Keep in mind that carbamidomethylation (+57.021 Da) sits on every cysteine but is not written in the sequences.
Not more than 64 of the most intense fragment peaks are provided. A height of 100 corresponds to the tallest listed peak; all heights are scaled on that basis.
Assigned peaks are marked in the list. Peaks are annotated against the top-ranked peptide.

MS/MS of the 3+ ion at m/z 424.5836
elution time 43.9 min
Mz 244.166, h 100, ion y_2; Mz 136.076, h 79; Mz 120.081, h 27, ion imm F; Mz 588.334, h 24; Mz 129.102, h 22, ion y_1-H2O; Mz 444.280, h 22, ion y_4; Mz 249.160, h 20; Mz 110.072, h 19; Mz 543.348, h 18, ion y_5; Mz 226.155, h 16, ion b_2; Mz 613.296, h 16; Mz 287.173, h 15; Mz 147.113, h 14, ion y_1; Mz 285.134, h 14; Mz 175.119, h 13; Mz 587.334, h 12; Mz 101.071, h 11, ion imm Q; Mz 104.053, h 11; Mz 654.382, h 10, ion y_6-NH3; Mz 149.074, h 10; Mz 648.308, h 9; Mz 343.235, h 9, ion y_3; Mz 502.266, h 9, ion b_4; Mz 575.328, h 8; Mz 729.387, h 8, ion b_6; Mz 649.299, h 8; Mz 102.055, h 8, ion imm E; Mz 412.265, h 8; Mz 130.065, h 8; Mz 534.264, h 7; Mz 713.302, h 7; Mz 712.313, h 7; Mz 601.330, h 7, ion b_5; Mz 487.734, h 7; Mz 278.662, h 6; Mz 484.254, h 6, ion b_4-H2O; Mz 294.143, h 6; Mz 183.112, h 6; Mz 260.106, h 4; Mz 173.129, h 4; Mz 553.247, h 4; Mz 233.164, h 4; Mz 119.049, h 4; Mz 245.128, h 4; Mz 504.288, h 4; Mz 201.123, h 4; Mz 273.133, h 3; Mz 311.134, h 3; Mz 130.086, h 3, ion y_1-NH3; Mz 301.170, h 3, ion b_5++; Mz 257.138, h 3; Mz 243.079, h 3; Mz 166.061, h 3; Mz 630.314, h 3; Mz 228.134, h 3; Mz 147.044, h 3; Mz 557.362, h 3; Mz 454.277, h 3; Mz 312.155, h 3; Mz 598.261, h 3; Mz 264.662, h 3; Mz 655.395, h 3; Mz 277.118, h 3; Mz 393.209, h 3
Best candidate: PKFEVQVTVPK
Reliability: firm
Could also be: nothing close
PTMs: none
Molecular formula: C60H98N14O16
Monoisotopic mass: 1270.7285 Da
Precursor error: +0.4 ppm
Explained intensity: 43%
Bond coverage: 8 of 10
Protein match: Alpha-2-macroglobulin (A2M, P01023)
Position in protein: 227-237
Protein's organism: Homo sapiens
Precursor neutral mass: 1270.729 Da
Cleavage: one end was not made by the enzyme
Residues the ladder does not order: P1-K2, F3-E4

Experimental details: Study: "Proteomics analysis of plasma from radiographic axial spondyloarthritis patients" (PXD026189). Origin (species): Homo sapiens. Sample conditions: material: depleted plasma; time: baseline; treatment: none (pre-treatment); clinical group: axial spondyloarthritis, responder. Cleaved with trypsin. MS used: Q Exactive HF.